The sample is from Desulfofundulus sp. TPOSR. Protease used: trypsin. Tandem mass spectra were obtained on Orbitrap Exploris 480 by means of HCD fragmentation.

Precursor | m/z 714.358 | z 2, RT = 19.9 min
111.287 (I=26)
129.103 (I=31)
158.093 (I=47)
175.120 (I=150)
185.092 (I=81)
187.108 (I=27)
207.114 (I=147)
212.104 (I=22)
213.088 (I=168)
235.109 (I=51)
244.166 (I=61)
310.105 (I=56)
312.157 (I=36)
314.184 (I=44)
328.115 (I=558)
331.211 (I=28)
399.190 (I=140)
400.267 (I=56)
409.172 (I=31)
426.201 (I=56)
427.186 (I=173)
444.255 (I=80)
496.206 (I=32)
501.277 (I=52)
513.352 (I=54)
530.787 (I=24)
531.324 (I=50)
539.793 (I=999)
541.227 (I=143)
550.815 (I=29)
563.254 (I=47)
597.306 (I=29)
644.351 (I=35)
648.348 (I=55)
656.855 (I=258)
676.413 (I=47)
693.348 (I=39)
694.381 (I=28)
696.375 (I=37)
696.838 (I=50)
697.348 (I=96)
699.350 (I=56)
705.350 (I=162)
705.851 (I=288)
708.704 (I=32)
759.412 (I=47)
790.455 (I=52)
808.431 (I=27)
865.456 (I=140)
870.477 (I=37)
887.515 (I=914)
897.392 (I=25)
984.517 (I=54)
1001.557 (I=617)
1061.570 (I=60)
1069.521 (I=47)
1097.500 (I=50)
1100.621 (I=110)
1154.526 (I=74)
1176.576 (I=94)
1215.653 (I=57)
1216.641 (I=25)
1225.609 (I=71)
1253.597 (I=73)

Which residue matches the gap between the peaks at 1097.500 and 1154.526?
The distance between the peaks is 57.026, which fits the residue mass of glycine (G), 57.021.

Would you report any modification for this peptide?
None.

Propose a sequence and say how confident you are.
SFDGRGNYSLGVR, probability 0.99

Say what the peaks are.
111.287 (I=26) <n/a>
129.103 (I=31) <n/a>
158.093 (I=47) <y1-NH3>
175.120 (I=150) <y1>
185.092 (I=81) <n/a>
187.108 (I=27) <n/a>
207.114 (I=147) <a2>
212.104 (I=22) <n/a>
213.088 (I=168) <n/a>
235.109 (I=51) <b2>
244.166 (I=61) <n/a>
310.105 (I=56) <n/a>
312.157 (I=36) <n/a>
314.184 (I=44) <y3-NH3>
328.115 (I=558) <n/a>
331.211 (I=28) <y3>
399.190 (I=140) <n/a>
400.267 (I=56) <n/a>
409.172 (I=31) <n/a>
426.201 (I=56) <n/a>
427.186 (I=173) <n/a>
444.255 (I=80) <n/a>
496.206 (I=32) <n/a>
501.277 (I=52) <n/a>
513.352 (I=54) <n/a>
530.787 (I=24) <y10-H2O^2+>
531.324 (I=50) <y5>
539.793 (I=999) <y10^2+>
541.227 (I=143) <n/a>
550.815 (I=29) <n/a>
563.254 (I=47) <b5>
597.306 (I=29) <y11^2+>
644.351 (I=35) <n/a>
648.348 (I=55) <n/a>
656.855 (I=258) <n/a>
676.413 (I=47) <n/a>
693.348 (I=39) <n/a>
694.381 (I=28) <y6>
696.375 (I=37) <n/a>
696.838 (I=50) <n/a>
697.348 (I=96) <n/a>
699.350 (I=56) <n/a>
705.350 (I=162) <parent-H2O^2+>
705.851 (I=288) <parent-NH3^2+>
708.704 (I=32) <n/a>
759.412 (I=47) <n/a>
790.455 (I=52) <n/a>
808.431 (I=27) <y7>
865.456 (I=140) <y8>
870.477 (I=37) <n/a>
887.515 (I=914) <n/a>
897.392 (I=25) <b8>
984.517 (I=54) <n/a>
1001.557 (I=617) <n/a>
1061.570 (I=60) <y10-NH3>
1069.521 (I=47) <n/a>
1097.500 (I=50) <b10>
1100.621 (I=110) <n/a>
1154.526 (I=74) <b11>
1176.576 (I=94) <y11-NH3>
1215.653 (I=57) <n/a>
1216.641 (I=25) <n/a>
1225.609 (I=71) <n/a>
1253.597 (I=73) <b12>

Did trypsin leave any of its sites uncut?
Number missed: 1, directly after R5.

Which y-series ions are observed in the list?
y1, y3, y5, y6, y7, y8, y10 and y11.

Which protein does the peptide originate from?
Large ribosomal subunit protein uL5 (rplE, A0A1M6G908, Desulfofundulus thermosubterraneus), residues 121 to 133.